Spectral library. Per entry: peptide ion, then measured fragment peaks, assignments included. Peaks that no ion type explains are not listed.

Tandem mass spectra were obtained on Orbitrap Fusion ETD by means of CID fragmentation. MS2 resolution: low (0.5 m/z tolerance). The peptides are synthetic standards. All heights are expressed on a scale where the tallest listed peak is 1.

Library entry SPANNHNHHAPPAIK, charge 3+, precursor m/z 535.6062
(185.09 0.03) = b2+
(367.34 0.20) = y7++
(428.21 0.02) = y4+
(474.37 0.39) = y13+++
(505.36 0.16) = b9++
(506.73 0.43) = y14+++
(529.90 1.00) = p-H2O+++
(596.32 0.17) = y6+
(597.33 0.07) = y6+ M+1
(618.59 0.08) = y11++
(621.21 0.02) = b6+
(673.21 0.13) = b13++
(675.49 0.28) = y12++
(711.03 0.32) = y13++
(730.01 0.36) = b14++
(733.39 0.05) = y7+
(734.43 0.02) = y7+ M+1
(735.32 0.03) = b7+
(872.30 0.06) = b8+
(873.21 0.02) = b8+ M+1
(1080.40 0.03) = b10+
(1081.38 0.02) = b10+ M+1
Match confidence: 99%

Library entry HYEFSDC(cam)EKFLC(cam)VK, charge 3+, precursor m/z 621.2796
(301.08 0.26) = b2+
(406.23 0.12) = y3+
(519.24 0.30) = y4+
(542.10 0.57) = y8++
(549.16 0.12) = a4+
(577.26 0.17) = b4+
(598.80 0.32) = b9++
(599.80 0.34) = y9++
(643.48 0.15) = y10++
(666.20 0.35) = y5+
(779.26 0.30) = b6+
(781.45 0.90) = y12++
(794.50 0.19) = y6+
(858.51 0.19) = b13++
(862.94 1.00) = y13++
(1068.36 0.18) = b8+
Match confidence: 99%

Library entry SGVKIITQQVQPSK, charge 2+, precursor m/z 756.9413
(234.18 0.04) = y2+
(313.21 0.07) = y3-H2O+
(331.14 0.56) = y3+
(372.18 0.07) = b4+
(408.15 0.19) = y7++
(441.24 0.12) = y4-H2O+
(442.22 0.17) = y4-NH3+
(443.23 0.03) = y4-NH3+ M+1
(457.19 0.04) = a5+
(459.21 0.14) = y4+
(467.23 0.17) = b5-H2O+
(485.27 0.34) = b5+
(486.37 0.04) = b5+ M+1
(558.27 0.11) = y5+
(570.31 0.07) = a6+
(580.26 0.04) = b6-H2O+
(598.37 0.31) = b6+
(635.48 0.28) = y11++
(669.26 0.07) = y6-NH3+
(681.43 0.04) = b7-H2O+
(684.96 0.05) = y12++
(686.31 0.13) = y6+
(699.40 0.10) = b7+
(700.21 0.04) = b7+ M+1
(713.40 0.05) = y13++
(747.66 0.28) = p-H2O++
(814.37 0.17) = y7+
(827.54 0.10) = b8+
(915.43 0.72) = y8+
(916.43 0.14) = y8+ M+1
(955.49 0.09) = b9+
(956.46 0.04) = b9+ M+1
(1010.51 0.05) = y9-H2O+
(1028.51 0.92) = y9+
(1029.51 0.17) = y9+ M+1
(1036.52 0.05) = b10-H2O+
(1054.56 0.31) = b10+
(1055.65 0.05) = b10+ M+1
(1141.58 0.56) = y10+
(1142.56 0.12) = y10+ M+1
(1164.57 0.07) = b11-H2O+
(1165.56 0.11) = b11-NH3+
(1182.64 1.00) = b11+
(1183.58 0.19) = b11+ M+1
(1269.65 0.05) = y11+
(1366.67 0.05) = b13+
Match confidence: 99%

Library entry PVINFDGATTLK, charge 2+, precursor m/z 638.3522
(197.14 0.10) = b2+
(310.20 0.08) = b3+
(462.23 0.06) = y4+
(543.34 0.08) = a5+
(553.41 0.09) = b5-H2O+
(571.44 0.09) = b5+
(590.38 0.20) = y6+
(591.42 0.05) = y6+ M+1
(629.12 1.00) = p-H2O++
(686.31 0.07) = b6+
(705.39 0.15) = y7+
(852.43 0.20) = y8+
(966.42 0.37) = y9+
(967.36 0.11) = y9+ M+1
(1062.53 0.08) = y10-NH3+
(1079.49 0.60) = y10+
(1080.48 0.17) = y10+ M+1
(1129.49 0.07) = b11+
Match confidence: 99%